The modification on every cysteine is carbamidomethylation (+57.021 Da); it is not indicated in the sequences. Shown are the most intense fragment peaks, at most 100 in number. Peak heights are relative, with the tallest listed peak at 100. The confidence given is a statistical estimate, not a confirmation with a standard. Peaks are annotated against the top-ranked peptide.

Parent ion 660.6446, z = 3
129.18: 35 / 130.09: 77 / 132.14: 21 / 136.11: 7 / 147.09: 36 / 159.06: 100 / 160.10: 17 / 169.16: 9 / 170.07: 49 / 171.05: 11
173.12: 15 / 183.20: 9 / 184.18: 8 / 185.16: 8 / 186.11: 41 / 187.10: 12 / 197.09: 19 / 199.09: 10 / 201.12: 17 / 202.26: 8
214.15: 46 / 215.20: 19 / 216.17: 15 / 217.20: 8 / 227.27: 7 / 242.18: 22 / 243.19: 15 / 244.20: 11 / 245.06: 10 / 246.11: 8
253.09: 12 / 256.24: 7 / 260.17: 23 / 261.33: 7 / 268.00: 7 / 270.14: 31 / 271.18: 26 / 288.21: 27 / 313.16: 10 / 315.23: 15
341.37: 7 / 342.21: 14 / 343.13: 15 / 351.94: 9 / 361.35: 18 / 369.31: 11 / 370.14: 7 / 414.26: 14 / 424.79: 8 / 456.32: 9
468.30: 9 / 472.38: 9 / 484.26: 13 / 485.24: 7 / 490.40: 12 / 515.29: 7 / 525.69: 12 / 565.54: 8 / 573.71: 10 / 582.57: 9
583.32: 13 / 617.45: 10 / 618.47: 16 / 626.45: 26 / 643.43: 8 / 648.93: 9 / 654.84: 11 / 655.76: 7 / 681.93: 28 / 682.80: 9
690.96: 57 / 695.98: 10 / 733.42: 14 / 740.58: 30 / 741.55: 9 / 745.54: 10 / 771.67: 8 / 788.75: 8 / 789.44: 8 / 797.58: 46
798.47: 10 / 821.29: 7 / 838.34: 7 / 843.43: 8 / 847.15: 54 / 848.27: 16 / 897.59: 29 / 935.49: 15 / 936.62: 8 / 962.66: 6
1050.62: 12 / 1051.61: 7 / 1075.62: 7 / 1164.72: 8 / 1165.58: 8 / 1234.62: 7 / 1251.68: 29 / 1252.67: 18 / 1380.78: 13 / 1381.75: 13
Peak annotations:
147.09: y1 +K
361.35: y3 +TI
490.40: y4 +E
618.47: y5 +K
733.42: y6 +D
424.79: y7(2+) +D
935.49: y8 +S
468.30: y8(2+)
1050.62: y9 +D
1164.72: y10 +N
1251.68: y11 +S
626.45: y11(2+)
1380.78: y12 +E
690.96: y12(2+)
740.58: y13(2+) +V
797.58: y14(2+) +N
847.15: y15(2+) +V
897.59: y16(2+) +T
288.21: b2 +WT
129.18: y1-H2O
472.38: y4-H2O
1234.62: y11-NH3
617.45: y11-H2O(2+)
270.14: b2-H2O
369.31: b3-H2O
484.26: b4-NH3
260.17: y2 or a2
681.93: b12(2+) or y12-H2O(2+)
654.84: prec-H2O(3+)
159.06: immonium W
936.62: y8 iso1
1051.61: y9 iso1
1165.58: y10 iso1
1252.67: y11 iso1
1381.75: y12 iso1
Candidates, best first:
* WTVNVESNDSDDKETIK (confident, 99%)
Mods: none
Chemical formula: C83H130N22O34
Calculated mass: 1978.9120 Da
Precursor mass error: -0.0 ppm
Cleavages seen: 15 of 16
Measured neutral mass: 1978.912 Da

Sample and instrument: Source species: Buchnera aphidicola str. APS (Acyrthosiphon pisum). enzyme=trypsin. Run on Orbitrap Fusion. MS2 resolution: low (0.5 m/z tolerance).